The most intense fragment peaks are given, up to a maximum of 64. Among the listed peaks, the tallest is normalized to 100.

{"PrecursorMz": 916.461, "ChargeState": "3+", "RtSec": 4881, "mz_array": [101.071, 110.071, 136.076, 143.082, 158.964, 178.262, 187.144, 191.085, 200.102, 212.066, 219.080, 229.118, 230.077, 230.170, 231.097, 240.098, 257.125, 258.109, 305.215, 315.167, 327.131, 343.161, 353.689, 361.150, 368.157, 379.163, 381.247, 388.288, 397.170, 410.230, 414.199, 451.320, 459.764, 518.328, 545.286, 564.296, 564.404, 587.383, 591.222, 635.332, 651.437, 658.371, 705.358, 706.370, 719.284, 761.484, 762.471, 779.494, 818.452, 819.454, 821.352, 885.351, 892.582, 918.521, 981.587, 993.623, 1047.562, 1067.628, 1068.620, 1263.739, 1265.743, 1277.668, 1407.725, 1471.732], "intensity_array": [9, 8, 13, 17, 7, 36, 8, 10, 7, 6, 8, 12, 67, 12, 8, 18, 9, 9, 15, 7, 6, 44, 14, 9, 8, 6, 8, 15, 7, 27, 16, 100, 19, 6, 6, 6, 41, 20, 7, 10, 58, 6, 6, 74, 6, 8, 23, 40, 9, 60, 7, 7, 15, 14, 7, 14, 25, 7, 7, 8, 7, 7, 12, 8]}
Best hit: DNLAQQSFNMEQANYTIQSLK(tmtpro)
Probability correct: 0.90
Monoisotopic mass: 2746.3557 Da | Intensity explained: 50% | Backbone bonds with an ion: 9 of 20 | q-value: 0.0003 | Protein: Charged multivesicular body protein 5 (Chmp5, Q9D7S9) | Protein's organism: Mus musculus | Precursor neutral mass: 2746.361 Da | Stretches of unproven order: D1-N2, Q5-Y15
Explained peaks: 451.320: y1, 564.404: y2, 651.437: y3, 779.494: y4, 892.582: y5, 993.623: y6, 230.077: b2, 343.161: b3, 414.199: b4, 761.484: y4-H2O, 762.471: y4-NH3, 381.247: y4-H2O 2+, 212.066: b2-H2O, 397.170: b4-NH3, 315.167: a3, 200.102: internal AQ, 240.098: internal EQ-H2O, 257.125: internal QQ, 258.109: internal EQ, 361.150: internal NYT-H2O, 379.163: internal NYT, 101.071: immonium Q, 136.076: immonium Y, 305.215: tag ion

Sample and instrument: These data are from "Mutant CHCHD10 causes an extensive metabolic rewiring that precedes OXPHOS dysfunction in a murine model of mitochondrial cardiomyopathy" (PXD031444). In terms of species, the sample is from Mus musculus. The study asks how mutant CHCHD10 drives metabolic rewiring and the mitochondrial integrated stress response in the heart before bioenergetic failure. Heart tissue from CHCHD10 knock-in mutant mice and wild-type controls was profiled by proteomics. Recorded for this sample: material: heart. Protease: trypsin. The fragmentation method was HCD, and the measurements were made on Orbitrap Fusion Lumos.